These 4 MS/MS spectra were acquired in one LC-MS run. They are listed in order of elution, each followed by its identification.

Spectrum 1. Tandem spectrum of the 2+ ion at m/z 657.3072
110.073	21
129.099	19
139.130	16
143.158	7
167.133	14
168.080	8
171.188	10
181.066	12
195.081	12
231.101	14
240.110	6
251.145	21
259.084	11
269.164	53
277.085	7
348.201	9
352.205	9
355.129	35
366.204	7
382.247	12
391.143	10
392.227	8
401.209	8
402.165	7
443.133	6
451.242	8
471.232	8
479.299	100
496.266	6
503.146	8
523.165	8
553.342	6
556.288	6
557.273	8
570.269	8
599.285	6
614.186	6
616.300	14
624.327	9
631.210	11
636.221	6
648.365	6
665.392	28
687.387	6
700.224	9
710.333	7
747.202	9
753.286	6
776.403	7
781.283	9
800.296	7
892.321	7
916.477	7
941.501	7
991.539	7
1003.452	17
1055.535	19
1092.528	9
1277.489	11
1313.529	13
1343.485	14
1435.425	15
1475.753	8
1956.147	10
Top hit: EENM[Oxidation]ESVPLHL [confident, 99%]
Peaks accounted for: 269.164 y2, 382.247 y3, 479.299 y4, 665.392 y6, 1055.535 y9, 355.129 b3-H2O, 503.146 b4-NH3, 631.210 b5-H2O, 231.101 a2, 110.073 immonium H

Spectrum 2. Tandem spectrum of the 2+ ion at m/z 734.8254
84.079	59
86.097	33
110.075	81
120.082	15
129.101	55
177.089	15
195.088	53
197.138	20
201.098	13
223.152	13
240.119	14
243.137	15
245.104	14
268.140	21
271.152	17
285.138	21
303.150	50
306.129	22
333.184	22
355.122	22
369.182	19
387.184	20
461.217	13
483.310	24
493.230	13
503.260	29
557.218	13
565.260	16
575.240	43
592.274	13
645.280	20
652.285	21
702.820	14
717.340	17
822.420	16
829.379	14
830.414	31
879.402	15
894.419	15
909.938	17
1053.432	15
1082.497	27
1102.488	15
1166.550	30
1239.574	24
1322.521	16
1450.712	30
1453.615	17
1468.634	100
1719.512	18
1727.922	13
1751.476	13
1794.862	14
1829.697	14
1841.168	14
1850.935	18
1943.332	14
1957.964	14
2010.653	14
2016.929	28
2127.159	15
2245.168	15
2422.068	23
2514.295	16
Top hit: KESDDPM[Oxidation]AYIHF [fairly confident, 85%]
Peaks accounted for: 303.150 y2, 894.419 y7, 575.240 b5, 1053.432 b9, 652.285 b11++, 285.138 y2-H2O, 1322.521 y11-H2O, 557.218 b5-H2O, 1239.574 b11-CH4SO, 86.097 immonium L/I, 110.075 immonium H, 120.082 immonium F

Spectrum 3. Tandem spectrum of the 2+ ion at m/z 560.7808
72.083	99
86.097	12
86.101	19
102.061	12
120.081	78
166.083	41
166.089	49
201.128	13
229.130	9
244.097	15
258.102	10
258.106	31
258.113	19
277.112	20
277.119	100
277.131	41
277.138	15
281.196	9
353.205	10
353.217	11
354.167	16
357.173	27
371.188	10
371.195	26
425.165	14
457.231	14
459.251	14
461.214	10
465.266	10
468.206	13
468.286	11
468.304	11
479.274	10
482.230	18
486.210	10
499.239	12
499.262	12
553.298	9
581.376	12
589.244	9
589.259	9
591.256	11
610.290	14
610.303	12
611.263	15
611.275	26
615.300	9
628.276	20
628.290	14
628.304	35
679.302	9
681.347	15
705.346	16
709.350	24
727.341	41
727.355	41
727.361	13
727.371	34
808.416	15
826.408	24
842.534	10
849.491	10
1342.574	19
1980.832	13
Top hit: QELQEVVEF [confident, 99%]
Peaks accounted for: 166.089 y1, 258.106 b2, 371.195 b3, 628.290 b5, 727.361 b6, 277.119 y2-H2O, 354.167 b3-NH3, 482.230 b4-NH3, 610.290 b5-H2O, 611.263 b5-NH3, 709.350 b6-H2O, 808.416 b7-H2O, 457.231 int. EVVE, 72.083 immonium V, 86.097 immonium L/I, 120.081 immonium F

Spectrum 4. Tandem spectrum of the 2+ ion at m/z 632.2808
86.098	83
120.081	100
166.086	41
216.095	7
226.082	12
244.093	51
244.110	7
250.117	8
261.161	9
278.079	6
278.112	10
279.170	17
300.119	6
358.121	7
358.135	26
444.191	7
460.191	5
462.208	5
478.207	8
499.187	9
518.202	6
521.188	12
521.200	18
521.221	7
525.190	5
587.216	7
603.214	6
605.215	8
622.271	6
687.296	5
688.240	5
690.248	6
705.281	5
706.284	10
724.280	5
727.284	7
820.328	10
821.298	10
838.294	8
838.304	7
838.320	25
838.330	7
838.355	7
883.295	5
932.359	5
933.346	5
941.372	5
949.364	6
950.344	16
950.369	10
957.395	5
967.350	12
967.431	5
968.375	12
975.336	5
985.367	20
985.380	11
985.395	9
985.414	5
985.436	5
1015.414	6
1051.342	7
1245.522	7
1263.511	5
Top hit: NENYTTDFIF [confident, 99%]
Peaks accounted for: 166.086 y1, 279.170 y2, 244.093 b2, 358.135 b3, 521.200 b4, 838.320 b7, 985.395 b8, 261.161 y2-H2O, 226.082 b2-H2O, 605.215 b5-NH3, 705.281 b6-H2O, 821.298 b7-NH3, 216.095 a2, 957.395 a8, 250.117 int. NY-CO, 278.112 int. NY, 86.098 immonium L/I, 120.081 immonium F

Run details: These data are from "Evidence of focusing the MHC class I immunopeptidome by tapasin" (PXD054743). This sample is of Homo sapiens origin. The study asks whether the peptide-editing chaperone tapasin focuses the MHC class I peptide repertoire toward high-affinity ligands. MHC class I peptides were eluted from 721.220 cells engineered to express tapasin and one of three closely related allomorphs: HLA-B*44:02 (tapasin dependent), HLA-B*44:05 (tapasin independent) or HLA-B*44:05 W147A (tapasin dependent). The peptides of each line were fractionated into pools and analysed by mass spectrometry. Non-denaturing cell lysis, MHC class I immunoaffinity purification with pan-HLA class I antibody W6/32, acid elution of peptides, fractionation into 9 peptide pools per line; DDA on a SCIEX TripleTOF 5600+. Experimental condition: strain: LCL 721.220; material: B-lymphoblast cell line; genotype: HLA-B*44:05 W147A mutant with tapasin; extract: MHC class I immunoaffinity purified peptides, acid eluted; fraction: 1. Was there a digestion step? No, the peptides were measured without protease treatment. The data come from TripleTOF 5600.